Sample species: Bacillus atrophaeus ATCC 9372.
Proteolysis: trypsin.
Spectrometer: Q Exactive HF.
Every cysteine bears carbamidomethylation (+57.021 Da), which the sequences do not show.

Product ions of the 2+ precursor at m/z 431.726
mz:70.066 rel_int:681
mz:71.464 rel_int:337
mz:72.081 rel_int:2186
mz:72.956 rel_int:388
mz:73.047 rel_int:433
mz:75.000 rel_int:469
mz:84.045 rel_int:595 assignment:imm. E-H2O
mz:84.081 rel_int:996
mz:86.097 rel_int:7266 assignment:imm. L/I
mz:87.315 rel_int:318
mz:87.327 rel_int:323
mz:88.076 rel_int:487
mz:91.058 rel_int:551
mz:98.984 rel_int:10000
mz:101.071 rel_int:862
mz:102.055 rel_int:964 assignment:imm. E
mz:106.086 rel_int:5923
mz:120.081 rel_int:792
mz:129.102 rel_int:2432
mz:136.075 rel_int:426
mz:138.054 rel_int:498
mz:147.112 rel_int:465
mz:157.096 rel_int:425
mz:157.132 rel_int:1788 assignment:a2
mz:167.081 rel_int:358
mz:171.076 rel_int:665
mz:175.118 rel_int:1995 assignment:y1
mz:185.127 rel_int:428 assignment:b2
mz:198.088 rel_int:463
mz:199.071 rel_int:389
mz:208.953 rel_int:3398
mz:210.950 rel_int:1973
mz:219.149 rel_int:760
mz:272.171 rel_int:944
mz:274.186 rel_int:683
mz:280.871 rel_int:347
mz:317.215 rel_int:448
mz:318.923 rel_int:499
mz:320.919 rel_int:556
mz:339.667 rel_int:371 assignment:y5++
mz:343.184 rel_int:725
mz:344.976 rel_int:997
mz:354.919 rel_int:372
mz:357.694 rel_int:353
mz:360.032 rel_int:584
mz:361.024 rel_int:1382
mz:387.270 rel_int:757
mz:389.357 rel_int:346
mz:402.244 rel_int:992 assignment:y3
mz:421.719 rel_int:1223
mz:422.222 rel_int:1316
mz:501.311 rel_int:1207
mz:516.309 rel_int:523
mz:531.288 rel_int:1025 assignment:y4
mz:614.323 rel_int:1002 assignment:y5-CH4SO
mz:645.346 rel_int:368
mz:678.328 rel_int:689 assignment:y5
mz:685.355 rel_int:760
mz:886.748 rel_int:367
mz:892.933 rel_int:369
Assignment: IAM[+15.9949]ELNR [very strong, 98%]
Matched intensity: 25%
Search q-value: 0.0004
Source protein: Peptidase T (pepT, A0ABM5M2F4)
Taxon: Bacillus atrophaeus
Precursor neutral mass: 861.437 Da